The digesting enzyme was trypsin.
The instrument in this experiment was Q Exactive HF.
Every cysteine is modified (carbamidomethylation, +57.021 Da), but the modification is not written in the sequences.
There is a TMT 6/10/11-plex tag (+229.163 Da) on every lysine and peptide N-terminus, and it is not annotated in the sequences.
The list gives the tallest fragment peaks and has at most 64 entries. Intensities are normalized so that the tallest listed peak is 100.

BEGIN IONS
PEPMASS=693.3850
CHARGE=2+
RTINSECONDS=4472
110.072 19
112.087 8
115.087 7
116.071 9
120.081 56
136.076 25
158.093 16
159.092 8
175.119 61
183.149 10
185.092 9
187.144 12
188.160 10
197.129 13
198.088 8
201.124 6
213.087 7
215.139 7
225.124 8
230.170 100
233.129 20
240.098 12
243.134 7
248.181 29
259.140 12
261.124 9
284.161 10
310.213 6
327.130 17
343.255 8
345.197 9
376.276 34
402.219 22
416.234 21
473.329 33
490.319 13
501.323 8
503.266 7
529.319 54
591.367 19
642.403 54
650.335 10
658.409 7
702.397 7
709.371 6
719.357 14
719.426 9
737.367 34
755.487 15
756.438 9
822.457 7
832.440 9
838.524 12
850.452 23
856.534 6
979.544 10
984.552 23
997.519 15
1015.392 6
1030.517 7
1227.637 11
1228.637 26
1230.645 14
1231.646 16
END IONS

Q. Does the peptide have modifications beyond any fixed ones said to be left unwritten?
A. No modifications to list.

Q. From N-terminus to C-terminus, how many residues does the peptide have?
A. A total of 10 residues.

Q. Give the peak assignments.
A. 175.119 -> y1, 984.552 -> y8, 402.219 -> b2, 503.266 -> b3, 650.335 -> b4, 737.367 -> b5, 850.452 -> b6, 997.519 -> b7, 158.093 -> y1-NH3, 259.140 -> y2-NH3, 719.357 -> b5-H2O, 832.440 -> b6-H2O, 709.371 -> a5, 822.457 -> a6, 112.087 -> immonium R-NH3, 120.081 -> immonium F, 230.170 -> cleaved tag

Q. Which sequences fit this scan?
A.
- GDTFSIFLTR, 99%

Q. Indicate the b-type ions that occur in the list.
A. b2, b3, b4, b5, b6 and b7.

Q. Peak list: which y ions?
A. y1 and y8.